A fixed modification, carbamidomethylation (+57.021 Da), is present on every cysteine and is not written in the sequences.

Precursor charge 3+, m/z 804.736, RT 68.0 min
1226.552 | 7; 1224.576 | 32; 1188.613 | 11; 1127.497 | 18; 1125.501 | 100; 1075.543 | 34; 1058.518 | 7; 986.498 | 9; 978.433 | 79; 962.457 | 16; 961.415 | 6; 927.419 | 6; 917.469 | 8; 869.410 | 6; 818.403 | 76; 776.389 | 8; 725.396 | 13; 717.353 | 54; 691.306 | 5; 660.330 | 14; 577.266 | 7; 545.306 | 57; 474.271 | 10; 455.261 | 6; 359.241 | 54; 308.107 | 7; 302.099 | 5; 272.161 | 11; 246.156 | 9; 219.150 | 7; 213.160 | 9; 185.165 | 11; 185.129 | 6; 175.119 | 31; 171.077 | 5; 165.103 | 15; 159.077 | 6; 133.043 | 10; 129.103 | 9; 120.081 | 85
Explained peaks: 175.119 [y1 +R], 246.156 [y2 +A], 359.241 [y3 +I], 474.271 [y4 +D], 545.306 [y5 +A], 660.330 [y6 +D], 717.353 [y7 +G], 818.403 [y8 +T], 978.433 [y9 +C], 1125.501 [y10 +F], 1224.576 [y11 +V], 917.469 [b8], 1075.543 [b10 +SA], 961.415 [y9-NH3], 986.498 [b9-H2O], 1058.518 [b10-NH3], 159.077 [int SA], 185.129 [int AL], 185.165 [int LV-CO], 213.160 [int LV], 272.161 [int ISA], 302.099 [int DEG], 308.107 [int FC], 120.081 [imm. F], 133.043 [imm. C(cam)]
Best hit: INKDEGFISALVFCTGDADIAR
Conf.: 0.99
Formula: C105H166N28O35S
Monoisotopic mass: 2411.1791 Da
Intensity explained: 84%
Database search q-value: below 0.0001
Neutral mass: 2411.186 Da
Order not fixed by the main ion series: I1-I8, S9-A10

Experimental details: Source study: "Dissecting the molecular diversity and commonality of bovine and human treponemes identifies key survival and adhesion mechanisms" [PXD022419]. Recorded for this sample: material: cell pellet. Cleavage enzyme: trypsin. Acquisition instrument: Q Exactive.